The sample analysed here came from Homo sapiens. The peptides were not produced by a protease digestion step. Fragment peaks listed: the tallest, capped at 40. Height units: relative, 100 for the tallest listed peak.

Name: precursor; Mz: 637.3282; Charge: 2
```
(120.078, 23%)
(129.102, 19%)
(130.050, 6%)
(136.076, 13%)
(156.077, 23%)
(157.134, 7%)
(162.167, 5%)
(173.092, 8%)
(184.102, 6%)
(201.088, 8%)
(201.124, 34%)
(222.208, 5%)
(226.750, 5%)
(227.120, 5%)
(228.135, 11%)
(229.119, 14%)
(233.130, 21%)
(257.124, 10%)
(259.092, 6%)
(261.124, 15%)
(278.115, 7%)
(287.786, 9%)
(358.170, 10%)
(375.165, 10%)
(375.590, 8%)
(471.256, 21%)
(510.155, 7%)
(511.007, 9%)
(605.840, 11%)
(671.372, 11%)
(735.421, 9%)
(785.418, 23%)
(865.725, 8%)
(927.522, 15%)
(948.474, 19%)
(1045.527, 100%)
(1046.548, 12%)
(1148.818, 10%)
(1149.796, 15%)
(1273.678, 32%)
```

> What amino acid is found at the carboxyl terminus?
Histidine [H].

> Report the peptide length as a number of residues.
Residues: 11.

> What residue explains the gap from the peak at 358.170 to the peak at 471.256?
The residue mass of leucine or isoleucine (L/I) is 113.084, which matches the gap of 113.086.

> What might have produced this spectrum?
VEPYNSILTTH
Chance of being right: 99%

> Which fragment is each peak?
1045.527 -> y9 | 201.124 -> a2 | 156.077 -> y1 | 785.418 -> y7 | 233.130 -> internal PY-CO | 471.256 -> y4 | 948.474 -> y8 | 261.124 -> internal PY | 229.119 -> b2 | 136.076 -> immonium Y | 671.372 -> y6 | 257.124 -> y2 | 375.165 -> internal PYN | 358.170 -> y3 | 278.115 -> internal YN

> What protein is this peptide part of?
Tubulin alpha-1A chain (TUBA1A, Q71U36), residues 182 to 192 (not unique: other genes encoding it, 6).

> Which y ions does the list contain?
y1, y2, y3, y4, y6, y7, y8 and y9.